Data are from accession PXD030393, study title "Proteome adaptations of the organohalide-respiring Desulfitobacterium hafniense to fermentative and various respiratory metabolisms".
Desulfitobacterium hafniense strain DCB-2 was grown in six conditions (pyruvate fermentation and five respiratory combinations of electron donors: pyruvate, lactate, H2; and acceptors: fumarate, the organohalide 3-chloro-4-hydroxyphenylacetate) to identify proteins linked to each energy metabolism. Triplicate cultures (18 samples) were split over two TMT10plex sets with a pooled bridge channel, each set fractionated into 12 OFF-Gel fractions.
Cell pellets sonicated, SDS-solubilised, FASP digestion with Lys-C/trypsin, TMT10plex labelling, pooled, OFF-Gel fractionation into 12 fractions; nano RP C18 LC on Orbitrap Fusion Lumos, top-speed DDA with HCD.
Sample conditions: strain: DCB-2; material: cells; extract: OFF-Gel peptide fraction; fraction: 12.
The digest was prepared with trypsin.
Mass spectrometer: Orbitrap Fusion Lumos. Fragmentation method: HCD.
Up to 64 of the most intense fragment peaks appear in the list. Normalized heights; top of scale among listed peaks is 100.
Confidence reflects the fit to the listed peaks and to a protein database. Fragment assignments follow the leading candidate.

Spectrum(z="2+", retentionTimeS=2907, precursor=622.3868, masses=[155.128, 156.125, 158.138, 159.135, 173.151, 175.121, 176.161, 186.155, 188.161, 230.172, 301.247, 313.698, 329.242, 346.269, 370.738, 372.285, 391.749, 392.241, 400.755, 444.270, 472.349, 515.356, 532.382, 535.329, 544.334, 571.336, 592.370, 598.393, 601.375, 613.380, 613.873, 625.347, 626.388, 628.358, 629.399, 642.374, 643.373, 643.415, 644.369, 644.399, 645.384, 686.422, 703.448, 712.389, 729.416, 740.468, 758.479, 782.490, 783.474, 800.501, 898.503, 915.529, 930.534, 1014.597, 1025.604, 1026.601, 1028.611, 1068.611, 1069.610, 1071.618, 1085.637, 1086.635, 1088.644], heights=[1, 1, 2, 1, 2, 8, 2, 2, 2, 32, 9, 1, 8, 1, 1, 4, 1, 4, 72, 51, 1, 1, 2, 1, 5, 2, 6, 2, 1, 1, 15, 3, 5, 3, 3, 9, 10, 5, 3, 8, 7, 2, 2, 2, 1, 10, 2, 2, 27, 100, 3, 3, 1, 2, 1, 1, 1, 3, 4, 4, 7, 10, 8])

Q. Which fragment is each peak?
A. 175.121 is y1 +R, 532.382 is y2 +K[TMT6plex], 703.448 is y4 +GN, 800.501 is y5 +P, 400.755 is y5²⁺, 915.529 is y6 +D, 329.242 is b1 +[TMT6plex]-V, 444.270 is b2 +D, 712.389 is b5 +PGN, 535.329 is b6²⁺ +K[TMT6plex], 515.356 is y2-NH3, 629.399 is y3-NH3, 686.422 is y4-NH3, 783.474 is y5-NH3, 392.241 is y5-NH3²⁺, 898.503 is y6-NH3, 301.247 is a1, 613.380 is precursor-H2O²⁺, 613.873 is precursor-NH3²⁺, 626.388 is int. PGNK[TMT6plex], 230.172 is intact tag

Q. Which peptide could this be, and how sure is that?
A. [TMT6plex]-VDPGNK[TMT6plex]R, probability 0.99

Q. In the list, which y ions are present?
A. y1, y2, y4, y5 and y6.

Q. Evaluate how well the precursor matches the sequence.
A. We calculate m/z 622.3798, so the error is +11.3 ppm.

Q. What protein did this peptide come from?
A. Nucleotide sugar dehydrogenase (Dhaf_4504, B8FWK7), residues 179 to 185.

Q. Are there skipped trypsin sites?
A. Yes: after K6 (1 in all).